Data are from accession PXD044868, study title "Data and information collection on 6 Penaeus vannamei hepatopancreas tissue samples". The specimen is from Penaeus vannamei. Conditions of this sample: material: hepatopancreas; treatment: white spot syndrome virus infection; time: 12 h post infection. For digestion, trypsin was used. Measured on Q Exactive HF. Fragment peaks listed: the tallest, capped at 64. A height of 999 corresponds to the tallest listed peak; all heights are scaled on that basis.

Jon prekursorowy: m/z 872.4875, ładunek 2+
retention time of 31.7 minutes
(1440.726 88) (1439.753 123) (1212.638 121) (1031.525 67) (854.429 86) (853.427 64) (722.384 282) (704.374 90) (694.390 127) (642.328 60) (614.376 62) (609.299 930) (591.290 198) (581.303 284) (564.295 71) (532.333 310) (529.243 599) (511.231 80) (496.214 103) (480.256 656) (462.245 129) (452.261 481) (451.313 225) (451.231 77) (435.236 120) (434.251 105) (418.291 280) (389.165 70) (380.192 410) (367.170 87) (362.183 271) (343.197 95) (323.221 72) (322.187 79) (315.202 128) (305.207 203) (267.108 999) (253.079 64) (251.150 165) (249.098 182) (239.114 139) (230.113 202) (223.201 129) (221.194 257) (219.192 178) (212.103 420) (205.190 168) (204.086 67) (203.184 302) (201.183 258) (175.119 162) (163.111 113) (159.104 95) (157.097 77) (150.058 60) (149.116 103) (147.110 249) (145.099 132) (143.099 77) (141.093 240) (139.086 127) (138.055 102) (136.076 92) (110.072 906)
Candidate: (+304.21)-INPETGDVYK(+304.21) (0.65) or something else (0.35)
Measured neutral mass: 1742.960 Da
Peaks accounted for: Imm-Y = 136.076; whole tag = 305.207; b1 = 418.291; y1 = 451.313; b2 = 532.333; y2 = 614.376; b7 = 1031.525; y8 = 1212.638